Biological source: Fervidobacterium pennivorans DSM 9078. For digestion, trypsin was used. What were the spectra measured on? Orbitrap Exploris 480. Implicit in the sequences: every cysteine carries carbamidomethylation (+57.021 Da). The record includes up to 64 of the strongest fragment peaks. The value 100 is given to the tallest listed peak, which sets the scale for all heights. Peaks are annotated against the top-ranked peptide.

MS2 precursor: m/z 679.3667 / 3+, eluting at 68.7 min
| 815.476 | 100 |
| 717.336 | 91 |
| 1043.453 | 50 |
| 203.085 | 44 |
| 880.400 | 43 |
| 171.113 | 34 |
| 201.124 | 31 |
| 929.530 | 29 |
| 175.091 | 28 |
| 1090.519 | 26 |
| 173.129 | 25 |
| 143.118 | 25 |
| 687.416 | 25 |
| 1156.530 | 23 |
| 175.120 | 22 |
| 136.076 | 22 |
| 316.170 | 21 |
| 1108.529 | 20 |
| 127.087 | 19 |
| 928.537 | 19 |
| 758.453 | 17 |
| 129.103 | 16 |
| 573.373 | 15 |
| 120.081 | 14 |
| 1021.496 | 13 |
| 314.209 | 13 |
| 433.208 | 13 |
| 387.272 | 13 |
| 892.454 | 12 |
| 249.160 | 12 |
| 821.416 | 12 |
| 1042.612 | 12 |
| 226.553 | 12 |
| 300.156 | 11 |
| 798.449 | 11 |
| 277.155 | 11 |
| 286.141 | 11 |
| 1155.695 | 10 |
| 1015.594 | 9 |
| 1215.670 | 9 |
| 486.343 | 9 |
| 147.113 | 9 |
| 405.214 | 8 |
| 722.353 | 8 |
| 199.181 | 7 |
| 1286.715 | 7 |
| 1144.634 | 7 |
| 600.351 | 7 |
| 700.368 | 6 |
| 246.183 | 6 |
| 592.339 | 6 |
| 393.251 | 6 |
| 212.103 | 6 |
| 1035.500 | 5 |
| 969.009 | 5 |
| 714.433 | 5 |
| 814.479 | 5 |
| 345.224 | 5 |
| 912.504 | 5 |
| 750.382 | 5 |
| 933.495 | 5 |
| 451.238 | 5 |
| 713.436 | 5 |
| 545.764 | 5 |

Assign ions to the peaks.
y(1) = 175.120; y(3) = 387.272; y(4) = 486.343; y(5) = 573.373; y(6) = 687.416; y(7) = 758.453; y(8) = 815.476; y(10) = 1015.594; y(11) = 1144.634; y(12) = 1215.670; y(13) = 1286.715; y(18)++ = 933.495; y(19)++ = 969.009; b(2) = 171.113; b(3) = 300.156; b(7) = 750.382; b(8) = 821.416; b(9) = 892.454; b(10) = 1021.496; b(11) = 1108.529; y(8)-NH3 = 798.449; b(11)-H2O = 1090.519; b(11)-H2O++ = 545.764; a(2) = 143.118

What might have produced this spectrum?
1) VAELAEHAAESIGANSVLVR: 99%

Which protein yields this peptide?
Domain HDIG-containing protein (Ferpe_1097, H9UCF9), residues 253 to 272.

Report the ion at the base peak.
At m/z 815.476 the ion is y(8), which denotes the last 8 residues (GANSVLVR), charge 1+.

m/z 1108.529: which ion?
The identity of the m/z 1108.529 peak is b(11): the first 11 residues (VAELAEHAAES), charge 1+.